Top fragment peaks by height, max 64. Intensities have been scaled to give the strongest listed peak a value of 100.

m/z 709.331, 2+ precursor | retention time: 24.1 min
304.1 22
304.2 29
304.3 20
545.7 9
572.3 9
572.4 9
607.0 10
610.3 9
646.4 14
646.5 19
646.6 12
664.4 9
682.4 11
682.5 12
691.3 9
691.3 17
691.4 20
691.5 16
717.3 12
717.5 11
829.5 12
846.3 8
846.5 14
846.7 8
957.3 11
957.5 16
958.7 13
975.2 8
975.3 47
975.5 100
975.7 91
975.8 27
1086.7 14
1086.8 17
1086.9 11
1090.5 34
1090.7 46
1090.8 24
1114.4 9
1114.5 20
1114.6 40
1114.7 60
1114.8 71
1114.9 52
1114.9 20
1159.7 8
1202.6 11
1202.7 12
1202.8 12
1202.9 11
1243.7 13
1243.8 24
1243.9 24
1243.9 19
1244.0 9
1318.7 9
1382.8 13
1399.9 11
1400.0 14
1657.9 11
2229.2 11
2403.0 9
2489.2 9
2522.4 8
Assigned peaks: 304.2 -> y2, 717.3 -> y5, 846.5 -> y6, 975.5 -> y7, 1090.7 -> y8, 610.3 -> y9++, 1318.7 -> y10, 572.3 -> b5, 829.5 -> b7, 1114.8 -> b9, 1243.9 -> b10, 1202.8 -> y9-NH3, 1086.8 -> a9, 957.5 -> y7-H2O or a8
Assignment: VVEDEEQREER, high, 99%
Molecular formula: C56H92N18O25; Theoretical neutral mass: 1416.6481 Da; Explained intensity: 30%; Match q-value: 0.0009; Precursor neutral mass: 1416.647 Da; Order taken from the database: R8-E9

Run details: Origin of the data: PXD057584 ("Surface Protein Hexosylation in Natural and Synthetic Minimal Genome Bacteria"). Species listed for the study: Mycoplasmoides genitalium G37 and Mycoplasma mycoides subsp. capri str. GM12. The peptides come from proteins digested with trypsin. Instrument | LTQ Orbitrap Velos Pro. Fragments were measured at unit resolution, so match them within 0.5 m/z.